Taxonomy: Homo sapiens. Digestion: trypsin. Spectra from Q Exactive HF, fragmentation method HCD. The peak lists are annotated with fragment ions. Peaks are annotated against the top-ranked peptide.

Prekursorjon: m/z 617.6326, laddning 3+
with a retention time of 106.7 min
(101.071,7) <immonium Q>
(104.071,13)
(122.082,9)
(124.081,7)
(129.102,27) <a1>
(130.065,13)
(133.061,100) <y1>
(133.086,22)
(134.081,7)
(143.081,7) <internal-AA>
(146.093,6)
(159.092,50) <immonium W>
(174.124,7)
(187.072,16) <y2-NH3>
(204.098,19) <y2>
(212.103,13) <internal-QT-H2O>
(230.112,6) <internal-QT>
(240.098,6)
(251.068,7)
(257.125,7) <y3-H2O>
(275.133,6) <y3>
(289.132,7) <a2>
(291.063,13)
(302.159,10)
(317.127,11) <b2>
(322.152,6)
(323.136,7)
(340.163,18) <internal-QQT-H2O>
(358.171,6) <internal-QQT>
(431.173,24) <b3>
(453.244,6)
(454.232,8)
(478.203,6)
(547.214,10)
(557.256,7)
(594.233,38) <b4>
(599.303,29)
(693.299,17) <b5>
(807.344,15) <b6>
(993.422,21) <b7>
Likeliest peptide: [+57.0215]-VC[+57.0215]NYVNWIQQTIAAN, probability 90%
Matched intensity: 67%
Bonds covered: 9 of 14
Protein: Trypsin (P00761)
Measured neutral mass: 1849.876 Da